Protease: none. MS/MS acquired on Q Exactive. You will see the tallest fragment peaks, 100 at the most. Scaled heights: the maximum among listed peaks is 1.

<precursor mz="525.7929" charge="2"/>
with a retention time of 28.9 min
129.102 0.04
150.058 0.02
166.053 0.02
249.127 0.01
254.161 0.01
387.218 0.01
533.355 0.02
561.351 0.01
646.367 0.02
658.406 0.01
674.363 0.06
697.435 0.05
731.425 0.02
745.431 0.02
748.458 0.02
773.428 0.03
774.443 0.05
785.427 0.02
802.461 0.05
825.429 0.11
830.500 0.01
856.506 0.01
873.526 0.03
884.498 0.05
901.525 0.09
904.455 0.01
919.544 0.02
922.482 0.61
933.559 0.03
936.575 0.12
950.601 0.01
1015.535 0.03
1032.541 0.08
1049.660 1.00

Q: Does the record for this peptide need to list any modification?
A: No, none.

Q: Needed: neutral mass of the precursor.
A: The calculation (m/z − 1.00728) × 2 returns 1049.571 Da.

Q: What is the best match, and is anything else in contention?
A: KPGSRYIVM
Estimated confidence: confident, 99%

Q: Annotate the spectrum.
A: y1 = 150.058, y2 = 249.127, y7 = 825.429, y8 = 922.482, b7 = 802.461, b8 = 901.525, b7-NH3 = 785.427, b8-NH3 = 884.498, a8 = 873.526, internal PGSRYI = 674.363